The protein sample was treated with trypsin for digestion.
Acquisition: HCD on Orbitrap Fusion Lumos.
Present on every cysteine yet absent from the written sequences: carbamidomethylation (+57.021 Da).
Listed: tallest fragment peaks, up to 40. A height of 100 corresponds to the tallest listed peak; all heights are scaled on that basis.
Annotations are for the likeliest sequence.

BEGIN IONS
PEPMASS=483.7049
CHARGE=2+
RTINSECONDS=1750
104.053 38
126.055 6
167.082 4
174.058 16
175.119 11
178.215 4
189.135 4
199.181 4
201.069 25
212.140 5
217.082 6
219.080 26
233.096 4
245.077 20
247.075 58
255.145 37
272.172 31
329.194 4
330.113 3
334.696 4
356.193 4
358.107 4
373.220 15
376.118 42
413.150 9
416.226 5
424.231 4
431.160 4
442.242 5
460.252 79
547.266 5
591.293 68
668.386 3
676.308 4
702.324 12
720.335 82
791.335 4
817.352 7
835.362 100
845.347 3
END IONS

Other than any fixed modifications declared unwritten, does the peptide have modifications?
No modifications to list.

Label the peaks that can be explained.
175.119 (y1 +R), 272.172 (y2 +P), 373.220 (y3 +T), 460.252 (y4 +S), 591.293 (y5 +M), 720.335 (y6 +E), 835.362 (y7 +D), 247.075 (b2 +MD), 376.118 (b3 +E), 255.145 (y2-17), 356.193 (y3-17), 442.242 (y4-18), 702.324 (y6-18), 817.352 (y7-18), 358.107 (b3-18), 219.080 (a2), 217.082 (int. DE-28), 245.077 (int. DE), 104.053 (imm(M))

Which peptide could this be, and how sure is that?
1. MDEMSTPR	99%

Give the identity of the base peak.
Assignment for m/z 835.362: y7, i.e. the last 7 residues (DEMSTPR), charge 1+.

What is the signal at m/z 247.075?
The peak at m/z 247.075 belongs to b2, i.e. the first 2 residues (MD), charge 1+.

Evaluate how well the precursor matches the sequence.
Theoretical m/z 483.7046; mass error +0.6 ppm.

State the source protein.
Microtubule-associated protein 1B (MAP1B, P46821, Homo sapiens), residues 1133 to 1140; number of other genes with the same peptide: 1.